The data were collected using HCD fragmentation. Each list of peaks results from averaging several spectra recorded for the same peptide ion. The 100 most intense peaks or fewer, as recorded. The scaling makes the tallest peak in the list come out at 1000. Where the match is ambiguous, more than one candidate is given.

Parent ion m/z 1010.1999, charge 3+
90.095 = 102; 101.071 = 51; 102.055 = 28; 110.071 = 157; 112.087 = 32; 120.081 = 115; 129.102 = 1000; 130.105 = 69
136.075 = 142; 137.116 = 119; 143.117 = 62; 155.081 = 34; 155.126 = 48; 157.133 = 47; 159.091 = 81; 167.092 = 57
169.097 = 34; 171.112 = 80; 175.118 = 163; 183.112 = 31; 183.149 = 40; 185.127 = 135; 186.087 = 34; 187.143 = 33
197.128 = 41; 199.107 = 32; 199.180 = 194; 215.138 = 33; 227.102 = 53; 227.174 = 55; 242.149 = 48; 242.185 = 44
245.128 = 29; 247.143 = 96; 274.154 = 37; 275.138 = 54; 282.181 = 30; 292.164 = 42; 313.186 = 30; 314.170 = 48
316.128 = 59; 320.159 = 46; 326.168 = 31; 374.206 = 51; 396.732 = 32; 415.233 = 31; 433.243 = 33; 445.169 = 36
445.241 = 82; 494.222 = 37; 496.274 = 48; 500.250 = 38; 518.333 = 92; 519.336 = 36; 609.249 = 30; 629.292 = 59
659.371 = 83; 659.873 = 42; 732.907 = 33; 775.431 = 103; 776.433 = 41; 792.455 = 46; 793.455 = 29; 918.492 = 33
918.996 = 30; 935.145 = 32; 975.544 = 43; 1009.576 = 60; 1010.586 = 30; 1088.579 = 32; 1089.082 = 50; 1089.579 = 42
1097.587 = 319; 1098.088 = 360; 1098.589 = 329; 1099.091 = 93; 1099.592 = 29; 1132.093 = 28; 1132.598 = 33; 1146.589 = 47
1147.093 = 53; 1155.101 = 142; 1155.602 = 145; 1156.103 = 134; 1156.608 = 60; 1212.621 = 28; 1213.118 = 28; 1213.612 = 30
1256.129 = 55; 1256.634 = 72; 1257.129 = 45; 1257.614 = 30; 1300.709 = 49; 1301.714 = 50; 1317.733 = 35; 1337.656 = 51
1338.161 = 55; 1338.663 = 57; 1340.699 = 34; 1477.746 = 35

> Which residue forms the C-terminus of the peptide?
It is arginine (R).

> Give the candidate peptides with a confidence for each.
LIKYSDN[Deamidated]GSTLSAVNFPEVSLPLHGGRR, 99%

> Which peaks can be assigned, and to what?
175.118: y1, 792.455: y7, 396.732: y7(2+), 1317.733: y12, 659.371: y12(2+), 732.907: y13(2+), 918.492: y17(2+), 1097.587: y21(2+), 1155.101: y22(2+), 1212.621: y23(2+), 1256.129: y24(2+), 1337.656: y25(2+), 227.174: b2, 518.333: b4, 775.431: y7-NH3, 975.544: y9-NH3, 1300.709: y12-NH3, 1088.579: y21-H2O(2+), 1089.082: y21-NH3(2+), 1146.589: y22-NH3(2+), 199.180: a2, 326.168: PEV internal, 494.222: KYSD internal, 102.055: imm. E, 110.071: imm. H, 112.087: imm. R-NH3, 120.081: imm. F, 136.075: imm. Y, 519.336: b4 isotope, 659.873: y12(2+) isotope, 776.433: y7-NH3 isotope, 793.455: y7 isotope, 918.996: y17(2+) isotope, 1089.579: y21-NH3(2+) isotope, 1098.088: y21(2+) isotope, 1098.589: y21(2+) 2nd isotope, 1099.091: y21(2+) 3rd isotope, 1147.093: y22-NH3(2+) isotope, 1155.602: y22(2+) isotope, 1156.103: y22(2+) 2nd isotope, 1156.608: y22(2+) 3rd isotope, 1213.118: y23(2+) isotope, 1213.612: y23(2+) 2nd isotope, 1256.634: y24(2+) isotope, 1257.129: y24(2+) 2nd isotope, 1257.614: y24(2+) 3rd isotope, 1301.714: y12-NH3 isotope, 1338.161: y25(2+) isotope, 1338.663: y25(2+) 2nd isotope

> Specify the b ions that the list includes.
b2 and b4.